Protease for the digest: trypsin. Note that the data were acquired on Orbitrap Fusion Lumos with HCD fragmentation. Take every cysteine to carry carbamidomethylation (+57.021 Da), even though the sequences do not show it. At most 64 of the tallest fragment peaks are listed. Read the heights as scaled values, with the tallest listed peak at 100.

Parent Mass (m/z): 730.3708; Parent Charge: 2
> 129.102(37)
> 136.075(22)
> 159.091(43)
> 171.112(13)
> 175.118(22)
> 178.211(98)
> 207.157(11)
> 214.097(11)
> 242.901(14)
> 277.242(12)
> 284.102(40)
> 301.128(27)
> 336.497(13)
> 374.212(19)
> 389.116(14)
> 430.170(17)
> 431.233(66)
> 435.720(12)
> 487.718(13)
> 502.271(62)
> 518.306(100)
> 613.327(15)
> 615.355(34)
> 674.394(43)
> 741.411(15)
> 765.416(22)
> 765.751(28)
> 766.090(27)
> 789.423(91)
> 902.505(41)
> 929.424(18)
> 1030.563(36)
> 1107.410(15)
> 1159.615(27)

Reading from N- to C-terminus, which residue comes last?
Arginine, symbol R.

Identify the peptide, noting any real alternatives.
WNEQIDGVPVFR
Reliability: 99%

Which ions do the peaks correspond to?
imm. W at 159.091, y1 at 175.118, b2-17 at 284.102, b2 at 301.128, b3 at 430.170, y4 at 518.306, y6 at 674.394, y7 at 789.423, y8 at 902.505, y9 at 1030.563, y10 at 1159.615

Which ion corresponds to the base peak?
At m/z 518.306: y4, corresponding to the last 4 residues (PVFR), charge 1+.

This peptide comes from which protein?
Colanic acid biosynthesis glycosyl transferase wcaI (MSMEI_5804, I7G9F7), residues 58 to 69 (other genes whose proteins hold it: 1).

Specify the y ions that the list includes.
y1, y4, y6, y7, y8, y9 and y10.

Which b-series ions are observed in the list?
b2 and b3.